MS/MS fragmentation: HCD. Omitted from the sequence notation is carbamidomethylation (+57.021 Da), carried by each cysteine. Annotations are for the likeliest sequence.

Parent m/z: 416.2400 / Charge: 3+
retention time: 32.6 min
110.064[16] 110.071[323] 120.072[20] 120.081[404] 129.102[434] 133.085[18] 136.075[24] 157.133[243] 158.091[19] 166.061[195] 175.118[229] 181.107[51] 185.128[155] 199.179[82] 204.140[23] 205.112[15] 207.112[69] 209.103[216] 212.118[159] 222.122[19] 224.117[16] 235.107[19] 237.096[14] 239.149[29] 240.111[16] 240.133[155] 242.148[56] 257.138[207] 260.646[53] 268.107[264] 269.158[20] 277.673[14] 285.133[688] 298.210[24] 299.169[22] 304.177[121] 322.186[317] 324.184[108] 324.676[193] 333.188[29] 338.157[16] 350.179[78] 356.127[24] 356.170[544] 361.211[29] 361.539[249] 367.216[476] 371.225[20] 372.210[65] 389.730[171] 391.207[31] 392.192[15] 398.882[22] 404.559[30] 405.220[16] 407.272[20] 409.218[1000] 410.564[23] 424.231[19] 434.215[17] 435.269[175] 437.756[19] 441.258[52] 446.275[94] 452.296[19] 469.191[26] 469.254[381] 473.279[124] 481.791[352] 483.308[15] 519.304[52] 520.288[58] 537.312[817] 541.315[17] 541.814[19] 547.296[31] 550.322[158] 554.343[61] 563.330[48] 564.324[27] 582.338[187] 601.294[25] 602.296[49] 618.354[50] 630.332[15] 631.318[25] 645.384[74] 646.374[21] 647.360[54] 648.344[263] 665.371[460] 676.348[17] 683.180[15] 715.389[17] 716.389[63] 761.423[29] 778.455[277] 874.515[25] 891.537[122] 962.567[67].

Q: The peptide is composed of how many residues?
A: Number of residues: 10.

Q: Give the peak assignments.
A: 409.22 y3 +RSF | 205.11 y3^2 | 537.31 y4 +K | 269.16 y4^2 | 665.37 y5 +Q | 333.19 y5^2 | 778.46 y6 +I | 389.73 y6^2 | 891.54 y7 +L | 446.28 y7^2 | 962.57 y8 +A | 481.79 y8^2 | 550.32 y9^2 +H | 367.22 y9^3 | 285.13 b2 +FH | 356.17 b3 +A | 469.25 b4 +L | 582.34 b5 +I | 541.32 b9^2 | 235.11 y2-18 | 391.21 y3-18 | 392.19 y3-17 | 519.30 y4-18 | 520.29 y4-17 | 260.65 y4-17^2 | 647.36 y5-18 | 648.34 y5-17 | 324.18 y5-18^2 | 324.68 y5-17^2 | 761.42 y6-17 | 874.52 y7-17 | 437.76 y7-17^2 | 473.28 y8-17^2 | 338.16 b3-18 | 564.32 b5-18 | 257.14 a2 | 441.26 a4 | 554.34 a5 | 410.56 precursor-17^3 | 157.13 internal AL-28 | 181.11 internal HA-28 | 185.13 internal AL | 209.10 internal HA | 242.15 internal IQ | 298.21 internal ALI | 322.19 internal HAL | 435.27 internal HALI | 110.07 imm(H) | 120.08 imm(F) | 541.81 b9^2 13C

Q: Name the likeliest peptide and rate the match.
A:
  FHALIQKRSF, 99%